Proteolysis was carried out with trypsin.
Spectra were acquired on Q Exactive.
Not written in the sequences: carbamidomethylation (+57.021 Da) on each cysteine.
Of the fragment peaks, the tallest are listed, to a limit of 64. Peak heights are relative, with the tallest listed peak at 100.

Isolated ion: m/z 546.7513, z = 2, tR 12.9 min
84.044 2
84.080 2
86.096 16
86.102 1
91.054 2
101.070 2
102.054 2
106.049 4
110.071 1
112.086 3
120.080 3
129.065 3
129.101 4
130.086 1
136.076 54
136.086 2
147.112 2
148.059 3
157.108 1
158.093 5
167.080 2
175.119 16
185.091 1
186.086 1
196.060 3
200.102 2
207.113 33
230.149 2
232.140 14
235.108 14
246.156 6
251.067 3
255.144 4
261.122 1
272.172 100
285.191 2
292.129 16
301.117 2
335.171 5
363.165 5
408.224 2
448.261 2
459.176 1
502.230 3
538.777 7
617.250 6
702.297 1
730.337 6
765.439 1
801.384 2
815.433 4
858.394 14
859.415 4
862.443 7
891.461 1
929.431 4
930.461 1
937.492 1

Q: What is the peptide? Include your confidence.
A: YAGAIDDDPR, almost certain, 99%

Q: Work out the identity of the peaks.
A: y2 = 272.172, Y immonium = 136.076, a2 = 207.113, y1 = 175.119, L/I immonium = 86.096, b3 = 292.129, b2 = 235.108, y8 = 858.394, y6 = 730.337, y5 = 617.250, a4 = 335.171, b4 = 363.165, y1-NH3 = 158.093, y2-NH3 = 255.144, y9 = 929.431, R-NH3 immonium = 112.086, int(AG) = 129.065, y4 = 502.230, int(AG-CO) = 101.070, int(AGA) = 200.102, y1-H2O = 157.108